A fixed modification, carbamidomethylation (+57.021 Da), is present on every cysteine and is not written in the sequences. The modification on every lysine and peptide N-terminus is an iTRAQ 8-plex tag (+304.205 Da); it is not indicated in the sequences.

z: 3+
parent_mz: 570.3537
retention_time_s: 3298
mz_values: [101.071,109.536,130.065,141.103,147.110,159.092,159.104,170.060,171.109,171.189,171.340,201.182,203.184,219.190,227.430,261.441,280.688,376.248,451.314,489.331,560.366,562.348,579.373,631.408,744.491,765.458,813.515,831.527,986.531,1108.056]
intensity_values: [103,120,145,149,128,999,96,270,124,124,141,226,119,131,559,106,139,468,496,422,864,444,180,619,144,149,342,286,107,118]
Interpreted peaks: 451.31 (y1), 579.37 (y2), 765.46 (y3), 376.25 (b1), 489.33 (b2), 560.37 (b3), 631.41 (b4), 744.49 (b5), 831.53 (b6), 562.35 (y2-NH3), 813.52 (b6-H2O), 101.07 (imm. Q), 159.09 (imm. W)
Best match: AIAALSLWQK
Confidence: 99%
Alternatives: none in contention
Mods: only the fixed ones
Monoisotopic mass: 1708.0497 Da
Cleavages seen: 9 of 9
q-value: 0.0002
Precursor neutral mass: 1708.039 Da

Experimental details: Species of origin: Capra hircus. Sample conditions: strain: Anhui white goat; material: ovary; itraq mix: prepubertal and pubertal ovaries. enzyme=trypsin. Mass spectrometer: Q Exactive HF.